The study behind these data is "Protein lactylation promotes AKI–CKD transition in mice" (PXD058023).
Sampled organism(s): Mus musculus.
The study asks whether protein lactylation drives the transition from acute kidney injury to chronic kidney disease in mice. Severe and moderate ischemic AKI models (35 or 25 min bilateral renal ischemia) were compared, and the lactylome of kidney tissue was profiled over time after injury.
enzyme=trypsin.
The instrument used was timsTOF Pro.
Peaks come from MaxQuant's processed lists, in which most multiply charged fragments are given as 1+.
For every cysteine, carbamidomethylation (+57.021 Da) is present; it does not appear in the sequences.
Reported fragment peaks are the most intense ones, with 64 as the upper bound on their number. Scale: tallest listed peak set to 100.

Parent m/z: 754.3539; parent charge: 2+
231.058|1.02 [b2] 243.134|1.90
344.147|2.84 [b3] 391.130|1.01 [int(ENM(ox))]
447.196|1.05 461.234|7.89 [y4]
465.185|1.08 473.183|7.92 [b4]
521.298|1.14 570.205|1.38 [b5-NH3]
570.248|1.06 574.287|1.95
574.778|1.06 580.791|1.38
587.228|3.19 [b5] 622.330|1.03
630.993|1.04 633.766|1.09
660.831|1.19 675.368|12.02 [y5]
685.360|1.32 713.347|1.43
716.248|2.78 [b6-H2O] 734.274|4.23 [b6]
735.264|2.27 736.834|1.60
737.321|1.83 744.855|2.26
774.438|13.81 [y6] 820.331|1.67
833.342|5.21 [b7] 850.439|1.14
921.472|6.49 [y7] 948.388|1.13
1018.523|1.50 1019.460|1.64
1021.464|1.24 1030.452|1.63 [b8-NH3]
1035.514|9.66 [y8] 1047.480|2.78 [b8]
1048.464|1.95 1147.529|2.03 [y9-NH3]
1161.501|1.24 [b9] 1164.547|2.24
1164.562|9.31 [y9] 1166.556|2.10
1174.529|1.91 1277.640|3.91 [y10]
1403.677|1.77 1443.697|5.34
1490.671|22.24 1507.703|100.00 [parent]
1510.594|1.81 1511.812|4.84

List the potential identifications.
DDIENM(ox)VK(hib)NAEK
Conf.: 90%